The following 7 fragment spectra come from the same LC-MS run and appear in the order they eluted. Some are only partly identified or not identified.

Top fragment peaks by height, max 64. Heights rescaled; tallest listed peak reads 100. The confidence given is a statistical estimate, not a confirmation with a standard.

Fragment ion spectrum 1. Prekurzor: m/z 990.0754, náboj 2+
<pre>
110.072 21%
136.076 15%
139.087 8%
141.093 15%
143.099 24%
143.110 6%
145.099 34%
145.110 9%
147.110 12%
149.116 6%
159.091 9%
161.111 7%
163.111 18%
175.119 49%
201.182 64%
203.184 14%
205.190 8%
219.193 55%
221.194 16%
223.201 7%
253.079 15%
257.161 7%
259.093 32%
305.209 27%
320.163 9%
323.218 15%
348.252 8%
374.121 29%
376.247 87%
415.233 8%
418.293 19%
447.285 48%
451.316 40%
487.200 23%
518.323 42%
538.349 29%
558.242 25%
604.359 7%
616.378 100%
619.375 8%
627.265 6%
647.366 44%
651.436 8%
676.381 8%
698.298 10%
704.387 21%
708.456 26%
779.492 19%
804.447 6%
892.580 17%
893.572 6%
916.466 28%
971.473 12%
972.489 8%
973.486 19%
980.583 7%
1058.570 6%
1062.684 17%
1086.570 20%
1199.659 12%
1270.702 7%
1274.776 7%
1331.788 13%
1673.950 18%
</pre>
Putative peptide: [iTRAQ8plex]-AAAEGPDGILAGLSK[iTRAQ8plex] with an M+1 precursor
Estimated confidence: confident
Formula: C73[13C]14H148N22[15N]2O27
Backbone bonds with an ion: 13 of 14
Order not fixed by the main ion series: P6-D7
Fragment annotation:
<pre>
110.072 21% n/a
136.076 15% n/a
139.087 8% n/a
141.093 15% n/a
143.099 24% n/a
143.110 6% n/a
145.099 34% n/a
145.110 9% n/a
147.110 12% n/a
149.116 6% n/a
159.091 9% n/a
161.111 7% n/a
163.111 18% n/a
175.119 49% n/a
201.182 64% n/a
203.184 14% n/a
205.190 8% n/a
219.193 55% n/a
221.194 16% n/a
223.201 7% n/a
253.079 15% n/a
257.161 7% n/a
259.093 32% n/a
305.209 27% n/a
320.163 9% n/a
323.218 15% n/a
348.252 8% a1
374.121 29% n/a
376.247 87% b1
415.233 8% n/a
418.293 19% n/a
447.285 48% b2
451.316 40% y1
487.200 23% n/a
518.323 42% b3
538.349 29% y2
558.242 25% n/a
604.359 7% n/a
616.378 100% n/a
619.375 8% a4
627.265 6% n/a
647.366 44% b4
651.436 8% y3
676.381 8% n/a
698.298 10% n/a
704.387 21% b5
708.456 26% y4
779.492 19% y5
804.447 6% n/a
892.580 17% y6
893.572 6% n/a
916.466 28% b7
971.473 12% n/a
972.489 8% n/a
973.486 19% b8
980.583 7% p-H2O++
1058.570 6% n/a
1062.684 17% y8
1086.570 20% b9
1199.659 12% b10
1270.702 7% b11
1274.776 7% y10
1331.788 13% y11
1673.950 18% n/a
</pre>

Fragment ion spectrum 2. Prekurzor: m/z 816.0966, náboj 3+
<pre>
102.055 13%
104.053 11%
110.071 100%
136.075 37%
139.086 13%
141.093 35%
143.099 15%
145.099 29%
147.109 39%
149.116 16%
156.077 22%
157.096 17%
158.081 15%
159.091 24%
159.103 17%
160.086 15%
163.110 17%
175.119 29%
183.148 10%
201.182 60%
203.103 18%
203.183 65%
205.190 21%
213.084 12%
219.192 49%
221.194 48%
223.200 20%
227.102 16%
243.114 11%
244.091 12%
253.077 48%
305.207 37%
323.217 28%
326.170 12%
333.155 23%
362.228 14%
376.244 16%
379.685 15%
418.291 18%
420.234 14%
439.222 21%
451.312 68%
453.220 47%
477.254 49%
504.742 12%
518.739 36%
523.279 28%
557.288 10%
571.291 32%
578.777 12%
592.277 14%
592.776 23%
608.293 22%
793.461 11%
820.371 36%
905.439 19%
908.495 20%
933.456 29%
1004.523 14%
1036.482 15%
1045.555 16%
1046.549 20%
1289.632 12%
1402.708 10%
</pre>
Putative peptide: [iTRAQ8plex]-GDMPDLINELHNDNIK[iTRAQ8plex]
Estimated confidence: confident
Formula: C91[13C]14H172N28[15N]2O34S
Backbone bonds with an ion: 10 of 15
Order not fixed by the main ion series: P4-D5, N8-E9, H11-N12, D13-I15
Fragment annotation:
<pre>
102.055 13% imm(E)
104.053 11% imm(M)
110.071 100% imm(H)
136.075 37% n/a
139.086 13% n/a
141.093 35% n/a
143.099 15% n/a
145.099 29% n/a
147.109 39% n/a
149.116 16% n/a
156.077 22% n/a
157.096 17% n/a
158.081 15% n/a
159.091 24% n/a
159.103 17% n/a
160.086 15% n/a
163.110 17% n/a
175.119 29% n/a
183.148 10% n/a
201.182 60% n/a
203.103 18% n/a
203.183 65% n/a
205.190 21% n/a
213.084 12% n/a
219.192 49% n/a
221.194 48% n/a
223.200 20% n/a
227.102 16% n/a
243.114 11% n/a
244.091 12% n/a
253.077 48% n/a
305.207 37% whole tag
323.217 28% n/a
326.170 12% int(PDL)
333.155 23% n/a
362.228 14% b1
376.244 16% n/a
379.685 15% n/a
418.291 18% n/a
420.234 14% n/a
439.222 21% n/a
451.312 68% y1
453.220 47% n/a
477.254 49% b2
504.742 12% n/a
518.739 36% n/a
523.279 28% n/a
557.288 10% n/a
571.291 32% n/a
578.777 12% n/a
592.277 14% n/a
592.776 23% n/a
608.293 22% b3
793.461 11% y4
820.371 36% b5
905.439 19% n/a
908.495 20% n/a
933.456 29% b6
1004.523 14% n/a
1036.482 15% n/a
1045.555 16% n/a
1046.549 20% b7
1289.632 12% b9
1402.708 10% b10
</pre>

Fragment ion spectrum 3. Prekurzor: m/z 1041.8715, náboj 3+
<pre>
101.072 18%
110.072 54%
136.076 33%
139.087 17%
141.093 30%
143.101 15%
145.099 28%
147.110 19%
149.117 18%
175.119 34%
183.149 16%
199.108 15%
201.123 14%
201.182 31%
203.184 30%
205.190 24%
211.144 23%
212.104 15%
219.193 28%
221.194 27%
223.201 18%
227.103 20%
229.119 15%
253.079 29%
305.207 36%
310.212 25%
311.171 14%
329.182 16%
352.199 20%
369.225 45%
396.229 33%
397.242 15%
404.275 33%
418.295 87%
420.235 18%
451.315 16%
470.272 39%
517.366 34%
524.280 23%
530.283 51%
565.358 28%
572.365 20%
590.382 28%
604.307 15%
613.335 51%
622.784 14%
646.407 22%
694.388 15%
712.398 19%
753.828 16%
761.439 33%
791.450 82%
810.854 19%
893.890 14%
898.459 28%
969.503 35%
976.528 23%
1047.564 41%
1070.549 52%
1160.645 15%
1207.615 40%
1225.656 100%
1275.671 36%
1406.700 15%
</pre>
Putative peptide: [iTRAQ8plex]-IVEDSQAIDLQAEAQHTAGELETPPR with an M+1 precursor
Estimated confidence: confident
Formula: C126[13C]7H216N37[15N]O48
Backbone bonds with an ion: 17 of 25
Order not fixed by the main ion series: S5-Q6, L10-E13, A14-Q15, G19-E20, L21-E22
Fragment annotation:
<pre>
101.072 18% imm(Q)
110.072 54% imm(H)
136.076 33% n/a
139.087 17% n/a
141.093 30% n/a
143.101 15% n/a
145.099 28% n/a
147.110 19% n/a
149.117 18% n/a
175.119 34% y1
183.149 16% n/a
199.108 15% n/a
201.123 14% n/a
201.182 31% n/a
203.184 30% n/a
205.190 24% n/a
211.144 23% n/a
212.104 15% n/a
219.193 28% n/a
221.194 27% n/a
223.201 18% n/a
227.103 20% n/a
229.119 15% n/a
253.079 29% n/a
305.207 36% n/a
310.212 25% n/a
311.171 14% n/a
329.182 16% n/a
352.199 20% y3-NH3
369.225 45% y3
396.229 33% n/a
397.242 15% n/a
404.275 33% n/a
418.295 87% b1
420.235 18% n/a
451.315 16% n/a
470.272 39% y4
517.366 34% b2
524.280 23% n/a
530.283 51% n/a
565.358 28% n/a
572.365 20% n/a
590.382 28% n/a
604.307 15% y11++
613.335 51% n/a
622.784 14% n/a
646.407 22% b3
694.388 15% y6-H2O
712.398 19% y6
753.828 16% n/a
761.439 33% b4
791.450 82% n/a
810.854 19% n/a
893.890 14% n/a
898.459 28% y8
969.503 35% y9
976.528 23% b6
1047.564 41% b7
1070.549 52% y10
1160.645 15% b8
1207.615 40% y11
1225.656 100% n/a
1275.671 36% b9
1406.700 15% y13
</pre>

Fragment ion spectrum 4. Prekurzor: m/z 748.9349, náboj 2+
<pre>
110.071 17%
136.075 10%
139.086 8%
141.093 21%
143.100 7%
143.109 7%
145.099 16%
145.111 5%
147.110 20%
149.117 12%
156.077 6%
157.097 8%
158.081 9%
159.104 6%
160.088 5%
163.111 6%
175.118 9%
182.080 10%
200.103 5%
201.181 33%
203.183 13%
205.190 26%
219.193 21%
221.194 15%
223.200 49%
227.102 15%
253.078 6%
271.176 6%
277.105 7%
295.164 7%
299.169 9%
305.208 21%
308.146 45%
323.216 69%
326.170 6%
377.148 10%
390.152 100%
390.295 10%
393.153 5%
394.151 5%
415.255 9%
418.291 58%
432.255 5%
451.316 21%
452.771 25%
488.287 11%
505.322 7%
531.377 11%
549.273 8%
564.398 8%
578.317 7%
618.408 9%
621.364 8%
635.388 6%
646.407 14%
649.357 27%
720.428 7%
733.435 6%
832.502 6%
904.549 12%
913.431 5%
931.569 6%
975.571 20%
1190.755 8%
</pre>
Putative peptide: [iTRAQ8plex]-TVIGTAGAVGALY
Estimated confidence: likely
Fragment annotation:
<pre>
110.071 17% n/a
136.075 10% imm(Y)
139.086 8% n/a
141.093 21% n/a
143.100 7% n/a
143.109 7% n/a
145.099 16% n/a
145.111 5% n/a
147.110 20% n/a
149.117 12% n/a
156.077 6% n/a
157.097 8% n/a
158.081 9% n/a
159.104 6% n/a
160.088 5% n/a
163.111 6% n/a
175.118 9% n/a
182.080 10% y1
200.103 5% n/a
201.181 33% n/a
203.183 13% n/a
205.190 26% n/a
219.193 21% n/a
221.194 15% n/a
223.200 49% n/a
227.102 15% n/a
253.078 6% n/a
271.176 6% n/a
277.105 7% n/a
295.164 7% y2
299.169 9% n/a
305.208 21% n/a
308.146 45% n/a
323.216 69% n/a
326.170 6% n/a
377.148 10% n/a
390.152 100% n/a
390.295 10% n/a
393.153 5% n/a
394.151 5% n/a
415.255 9% n/a
418.291 58% n/a
432.255 5% n/a
451.316 21% n/a
452.771 25% n/a
488.287 11% n/a
505.322 7% b2
531.377 11% n/a
549.273 8% n/a
564.398 8% n/a
578.317 7% n/a
618.408 9% b3
621.364 8% n/a
635.388 6% n/a
646.407 14% n/a
649.357 27% n/a
720.428 7% n/a
733.435 6% n/a
832.502 6% n/a
904.549 12% b7
913.431 5% n/a
931.569 6% n/a
975.571 20% b8
1190.755 8% n/a
</pre>

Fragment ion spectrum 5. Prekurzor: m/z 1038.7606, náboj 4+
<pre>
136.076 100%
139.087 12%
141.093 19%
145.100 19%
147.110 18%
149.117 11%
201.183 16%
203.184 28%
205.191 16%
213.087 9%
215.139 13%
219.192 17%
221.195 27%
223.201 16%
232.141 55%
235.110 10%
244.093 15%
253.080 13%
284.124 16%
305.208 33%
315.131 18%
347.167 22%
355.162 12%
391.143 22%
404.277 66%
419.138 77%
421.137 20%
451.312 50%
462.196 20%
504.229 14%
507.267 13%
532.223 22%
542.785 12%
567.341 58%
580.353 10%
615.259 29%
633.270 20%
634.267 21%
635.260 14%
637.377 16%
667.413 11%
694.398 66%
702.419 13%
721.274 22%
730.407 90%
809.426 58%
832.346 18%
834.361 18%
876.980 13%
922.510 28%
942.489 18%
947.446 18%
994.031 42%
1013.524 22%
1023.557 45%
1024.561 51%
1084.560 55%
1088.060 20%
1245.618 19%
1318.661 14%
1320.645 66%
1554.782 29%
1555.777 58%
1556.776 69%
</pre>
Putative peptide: [iTRAQ8plex]-VYYPN[Deamidated]AAYAQDVAEDGMPHK[iTRAQ8plex]PYILLSGDDDGR with an M+2 precursor
Estimated confidence: probable
Formula: C171[13C]14H277N45[15N]2O59S
Backbone bonds with an ion: 18 of 31
Order not fixed by the main ion series: P4-N5, Y8-A9, Q10-V12, A13-D15, G16-M17, P18-H19, P21-I23, S26-D28, G31-R32
Fragment annotation:
<pre>
136.076 100% imm(Y)
139.087 12% n/a
141.093 19% n/a
145.100 19% n/a
147.110 18% n/a
149.117 11% n/a
201.183 16% n/a
203.184 28% n/a
205.191 16% n/a
213.087 9% int(PN[Deamidated])
215.139 13% n/a
219.192 17% n/a
221.195 27% n/a
223.201 16% n/a
232.141 55% y2
235.110 10% int(AY)
244.093 15% int(QD)
253.080 13% n/a
284.124 16% int(PN[Deamidated]A)
305.208 33% n/a
315.131 18% int(AQD)
347.167 22% y3
355.162 12% int(PN[Deamidated]AA)
391.143 22% n/a
404.277 66% b1
419.138 77% n/a
421.137 20% n/a
451.312 50% n/a
462.196 20% y4
504.229 14% n/a
507.267 13% n/a
532.223 22% n/a
542.785 12% n/a
567.341 58% b2
580.353 10% n/a
615.259 29% n/a
633.270 20% n/a
634.267 21% n/a
635.260 14% n/a
637.377 16% n/a
667.413 11% n/a
694.398 66% n/a
702.419 13% a3
721.274 22% y7
730.407 90% b3
809.426 58% n/a
832.346 18% n/a
834.361 18% y8
876.980 13% y13++
922.510 28% n/a
942.489 18% b5
947.446 18% y9
994.031 42% y15++
1013.524 22% b6
1023.557 45% n/a
1024.561 51% n/a
1084.560 55% b7
1088.060 20% y17++
1245.618 19% y20++
1318.661 14% b9
1320.645 66% y12
1554.782 29% n/a
1555.777 58% n/a
1556.776 69% n/a
</pre>

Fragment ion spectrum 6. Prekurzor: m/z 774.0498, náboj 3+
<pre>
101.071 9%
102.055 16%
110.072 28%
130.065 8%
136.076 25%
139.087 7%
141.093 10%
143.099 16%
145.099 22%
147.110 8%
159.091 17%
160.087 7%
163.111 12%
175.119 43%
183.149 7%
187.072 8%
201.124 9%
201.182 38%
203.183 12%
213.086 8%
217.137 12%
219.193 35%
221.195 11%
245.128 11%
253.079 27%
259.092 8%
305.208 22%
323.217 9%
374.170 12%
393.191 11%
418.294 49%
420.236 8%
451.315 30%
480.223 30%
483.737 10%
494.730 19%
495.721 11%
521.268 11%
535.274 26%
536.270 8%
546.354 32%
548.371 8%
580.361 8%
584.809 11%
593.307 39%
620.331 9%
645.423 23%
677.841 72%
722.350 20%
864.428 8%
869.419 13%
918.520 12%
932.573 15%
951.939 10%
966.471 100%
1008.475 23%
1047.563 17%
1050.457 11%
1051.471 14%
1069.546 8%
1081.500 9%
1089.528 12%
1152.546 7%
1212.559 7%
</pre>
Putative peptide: [iTRAQ8plex]-LQVSGEEVADPFEISSMR plus a sodium ion in place of a proton (+21.982 Da), site not determined
Estimated confidence: probable
Fragment annotation:
<pre>
101.071 9% imm(Q)
102.055 16% imm(E)
110.072 28% n/a
130.065 8% n/a
136.076 25% n/a
139.087 7% n/a
141.093 10% n/a
143.099 16% n/a
145.099 22% n/a
147.110 8% n/a
159.091 17% n/a
160.087 7% n/a
163.111 12% n/a
175.119 43% y1
183.149 7% n/a
187.072 8% n/a
201.124 9% n/a
201.182 38% n/a
203.183 12% n/a
213.086 8% n/a
217.137 12% n/a
219.193 35% n/a
221.195 11% n/a
245.128 11% n/a
253.079 27% n/a
259.092 8% n/a
305.208 22% n/a
323.217 9% n/a
374.170 12% int(PFE)
393.191 11% y3
418.294 49% b1
420.236 8% n/a
451.315 30% n/a
480.223 30% y4
483.737 10% y8++
494.730 19% n/a
495.721 11% n/a
521.268 11% n/a
535.274 26% n/a
536.270 8% n/a
546.354 32% b2
548.371 8% n/a
580.361 8% n/a
584.809 11% n/a
593.307 39% y5
620.331 9% n/a
645.423 23% b3
677.841 72% n/a
722.350 20% y6
864.428 8% n/a
869.419 13% y7
918.520 12% b6
932.573 15% n/a
951.939 10% n/a
966.471 100% y8
1008.475 23% n/a
1047.563 17% n/a
1050.457 11% n/a
1051.471 14% n/a
1069.546 8% b7
1081.500 9% y9
1089.528 12% n/a
1152.546 7% n/a
1212.559 7% n/a
</pre>

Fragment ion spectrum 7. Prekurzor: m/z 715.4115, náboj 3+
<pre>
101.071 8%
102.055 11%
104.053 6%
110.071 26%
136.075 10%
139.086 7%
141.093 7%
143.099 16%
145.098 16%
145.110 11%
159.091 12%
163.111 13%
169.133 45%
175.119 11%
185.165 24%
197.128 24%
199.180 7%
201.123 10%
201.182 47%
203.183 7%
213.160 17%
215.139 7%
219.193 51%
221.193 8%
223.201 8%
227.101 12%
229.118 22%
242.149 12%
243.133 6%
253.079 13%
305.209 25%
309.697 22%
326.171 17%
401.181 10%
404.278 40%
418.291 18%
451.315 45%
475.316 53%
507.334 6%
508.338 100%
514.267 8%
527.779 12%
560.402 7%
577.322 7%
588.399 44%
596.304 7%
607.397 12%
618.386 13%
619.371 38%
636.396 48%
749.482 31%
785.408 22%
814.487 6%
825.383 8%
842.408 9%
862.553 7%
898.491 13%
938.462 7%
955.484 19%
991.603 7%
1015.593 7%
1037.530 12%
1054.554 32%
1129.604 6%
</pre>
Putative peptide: IVTANNLDNVVEIIQGK[iTRAQ8plex]
Estimated confidence: confident
Formula: C87[13C]7H162N25[15N]O30
Backbone bonds with an ion: 9 of 16
Order not fixed by the main ion series: I1-V2, T3-N9
Fragment annotation:
<pre>
101.071 8% imm(Q)
102.055 11% imm(E)
104.053 6% n/a
110.071 26% n/a
136.075 10% n/a
139.086 7% n/a
141.093 7% n/a
143.099 16% n/a
145.098 16% n/a
145.110 11% n/a
159.091 12% n/a
163.111 13% n/a
169.133 45% n/a
175.119 11% n/a
185.165 24% a2
197.128 24% n/a
199.180 7% n/a
201.123 10% n/a
201.182 47% n/a
203.183 7% n/a
213.160 17% b2
215.139 7% n/a
219.193 51% n/a
221.193 8% n/a
223.201 8% n/a
227.101 12% n/a
229.118 22% n/a
242.149 12% n/a
243.133 6% n/a
253.079 13% n/a
305.209 25% n/a
309.697 22% n/a
326.171 17% n/a
401.181 10% n/a
404.278 40% n/a
418.291 18% n/a
451.315 45% y1
475.316 53% n/a
507.334 6% n/a
508.338 100% y2
514.267 8% n/a
527.779 12% n/a
560.402 7% n/a
577.322 7% n/a
588.399 44% n/a
596.304 7% b6-NH3
607.397 12% n/a
618.386 13% y3-H2O
619.371 38% y3-NH3
636.396 48% y3
749.482 31% y4
785.408 22% n/a
814.487 6% n/a
825.383 8% n/a
842.408 9% n/a
862.553 7% y5
898.491 13% n/a
938.462 7% b9-NH3
955.484 19% b9
991.603 7% y6
1015.593 7% n/a
1037.530 12% b10-NH3
1054.554 32% b10
1129.604 6% n/a
</pre>

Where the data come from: Biological source: Penaeus vannamei. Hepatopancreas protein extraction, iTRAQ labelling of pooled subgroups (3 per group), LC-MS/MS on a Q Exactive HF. Experimental condition: material: hepatopancreas; treatment: white spot syndrome virus infection; time: 12 h post infection. Peptides were produced with trypsin as the protease. Mass spectrometer used: Q Exactive HF.